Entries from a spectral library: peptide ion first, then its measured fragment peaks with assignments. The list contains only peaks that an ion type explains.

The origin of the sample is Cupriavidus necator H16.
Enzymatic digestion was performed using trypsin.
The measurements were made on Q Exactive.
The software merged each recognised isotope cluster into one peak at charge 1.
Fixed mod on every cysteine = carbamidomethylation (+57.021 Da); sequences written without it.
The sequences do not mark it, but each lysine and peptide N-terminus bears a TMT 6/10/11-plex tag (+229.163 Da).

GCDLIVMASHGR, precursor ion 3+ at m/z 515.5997
104.054|8 [immonium M]; 110.072|32 [immonium H]; 112.088|8 [immonium R-NH3]; 158.093|4 [y1-NH3]; 175.120|14 [y1]; 195.089|3 [int HG]; 197.105|3 [int SH-CO]; 199.182|24 [int LI-CO]; 203.123|5 [int VM-CO]; 225.100|8 [int SH];
227.177|6 [int LI]; 230.172|21 [intact tag]; 231.117|3 [int VM]; 232.142|6 [y2]; 352.175|5 [y3-NH3]; 369.201|5 [y3]; 447.225|5 [b2]; 456.233|14 [y4]; 510.243|3 [y5-NH3]; 527.272|30 [y5];
562.252|100 [b3]; 641.286|4 [y6-NH3]; 647.341|5 [a4]; 658.312|39 [y6]; 675.336|60 [b4]; 757.380|28 [y7]; 760.429|8 [a5]; 788.420|25 [b5]; 870.463|3 [y8]; 887.488|7 [b6]
Confidence: confident

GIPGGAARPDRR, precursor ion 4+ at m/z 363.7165
112.088|17 [immonium R-NH3]; 155.082|5 [int PG]; 157.109|9 [y1-H2O]; 158.093|7 [y1-NH3]; 166.115|10 [y2++]; 175.120|76 [y1]; 186.089|8 [int GGA]; 230.172|62 [intact tag]; 259.198|21 [a1]; 287.193|100 [b1];
314.195|6 [y2-NH3]; 331.222|12 [y2]; 372.283|80 [a2]; 400.278|81 [b2]; 440.750|6 [y8-H2O++]; 469.260|28 [y9-H2O++]; 526.273|6 [y4-NH3]; 753.417|6 [y6-NH3]; 881.476|10 [y8-NH3]; 898.502|13 [y8];
938.499|41 [y9-NH3]; 955.522|31 [y9]; 1035.555|13 [y10-NH3]; 1052.578|7 [y10]
Confidence: confident

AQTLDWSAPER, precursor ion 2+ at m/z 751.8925
101.072|2 [immonium Q]; 112.088|5 [immonium R-NH3]; 158.093|4 [y1-NH3]; 159.093|6 [immonium W]; 169.098|2 [int AP]; 175.120|26 [y1]; 199.109|3 [int PE-CO]; 227.104|7 [int PE]; 230.172|38 [intact tag]; 273.214|9 [a1];
287.137|2 [y2-NH3]; 301.209|16 [b1]; 384.190|19 [y3-NH3]; 401.216|8 [y3]; 401.272|3 [a2]; 429.268|9 [b2]; 455.227|2 [y4-NH3]; 472.253|3 [y4]; 502.320|3 [a3]; 530.316|7 [b3];
559.286|4 [y5]; 643.399|4 [b4]; 745.366|44 [y6]; 758.428|35 [b5]; 860.394|3 [y7]; 944.506|5 [b6]; 973.476|4 [y8]; 1013.530|4 [b7-H2O]; 1031.540|8 [b7]; 1084.571|2 [b8-H2O];
1102.575|5 [b8]; 1202.584|5 [y10]; 1502.785|100 [p]
Confidence: confident